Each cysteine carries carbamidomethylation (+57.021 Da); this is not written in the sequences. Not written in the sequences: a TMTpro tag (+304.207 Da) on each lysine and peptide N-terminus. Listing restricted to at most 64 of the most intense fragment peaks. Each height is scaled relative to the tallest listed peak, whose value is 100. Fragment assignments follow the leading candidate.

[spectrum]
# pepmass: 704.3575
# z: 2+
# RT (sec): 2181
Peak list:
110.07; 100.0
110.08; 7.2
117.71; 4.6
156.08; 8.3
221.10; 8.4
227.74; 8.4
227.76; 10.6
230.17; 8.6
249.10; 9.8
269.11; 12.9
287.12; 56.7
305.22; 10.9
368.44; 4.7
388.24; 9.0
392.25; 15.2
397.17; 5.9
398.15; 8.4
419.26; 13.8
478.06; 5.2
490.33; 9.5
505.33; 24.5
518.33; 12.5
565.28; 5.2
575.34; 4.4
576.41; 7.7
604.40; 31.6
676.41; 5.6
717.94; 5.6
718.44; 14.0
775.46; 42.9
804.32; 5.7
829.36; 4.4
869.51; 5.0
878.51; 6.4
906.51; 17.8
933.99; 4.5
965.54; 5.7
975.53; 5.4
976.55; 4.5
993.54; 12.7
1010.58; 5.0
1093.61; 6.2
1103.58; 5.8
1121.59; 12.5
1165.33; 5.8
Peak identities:
* 287.12 = y2+
* 804.32 = y7+
* 392.25 = b1+
* 505.33 = b2+
* 604.40 = b3+
* 718.44 = b4+
* 775.46 = b5+
* 906.51 = b6+
* 993.54 = b7+
* 1121.59 = b8+
* 269.11 = y2-H2O+
* 397.17 = y3-H2O+
* 398.15 = y3-NH3+
* 975.53 = b7-H2O+
* 1103.58 = b8-H2O+
* 576.41 = a3+
* 878.51 = a6+
* 965.54 = a7+
* 1093.61 = a8+
* 110.07 = imm. H
* 305.22 = cleaved tag
Top hit: SLVNGMSQHM 0.99
Mods: only the fixed ones
Elemental formula: C52[13C]7H99N15[15N]2O18S2
Monoisotopic mass: 1406.6971 Da
Error: +2.4 ppm
Intensity explained: 71%
Bonds covered: 8 of 9
Organism: Homo sapiens

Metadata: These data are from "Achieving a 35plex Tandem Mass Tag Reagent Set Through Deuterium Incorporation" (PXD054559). The sample was prepared from Homo sapiens. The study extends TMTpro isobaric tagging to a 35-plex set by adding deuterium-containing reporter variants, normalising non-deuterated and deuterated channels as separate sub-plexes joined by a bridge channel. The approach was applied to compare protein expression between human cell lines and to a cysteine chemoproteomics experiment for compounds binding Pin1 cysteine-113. Sample conditions: material: cells. Digested with trypsin. Fragmentation was done with HCD.